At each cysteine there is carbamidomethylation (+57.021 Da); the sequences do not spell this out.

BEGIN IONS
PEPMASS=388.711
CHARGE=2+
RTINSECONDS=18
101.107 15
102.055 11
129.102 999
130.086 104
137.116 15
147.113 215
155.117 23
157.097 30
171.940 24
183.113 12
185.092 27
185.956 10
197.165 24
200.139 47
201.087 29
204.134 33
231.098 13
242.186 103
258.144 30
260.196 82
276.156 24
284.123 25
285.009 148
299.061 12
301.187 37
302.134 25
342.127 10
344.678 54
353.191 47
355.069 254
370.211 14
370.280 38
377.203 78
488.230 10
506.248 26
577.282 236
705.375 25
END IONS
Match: AKAETEK
Chance of being right: 99%
Alternative assignments: none
Calculated mass: 775.4076 Da; Backbone bonds with an ion: 6 of 6
What each peak is: immonium K at 101.11, immonium E at 102.06, y1-H2O at 129.10, y1-NH3 at 130.09, y1 at 147.11, b2-NH3 at 183.11, b2 at 200.14, y2-H2O at 258.14, y2 at 276.16, int. AET-H2O at 284.12, int. AET at 302.13, y6-NH3²⁺ at 344.68, y6²⁺ at 353.19, y3 at 377.20, y4-H2O at 488.23, y4 at 506.25, y5 at 577.28, y6 at 705.38

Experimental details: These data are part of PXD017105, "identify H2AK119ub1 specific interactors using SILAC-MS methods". Organism of origin: Homo sapiens. The sample: strain: HEK293T; material: nuclear extract pull-down; extract: mononucleosome pull-down, in-gel digest; bait: H2AK119ub1 mononucleosome and unmodified H2A mononucleosome mixed. Protein cleavage by trypsin. Precursors were fragmented using HCD; instrument: Q Exactive.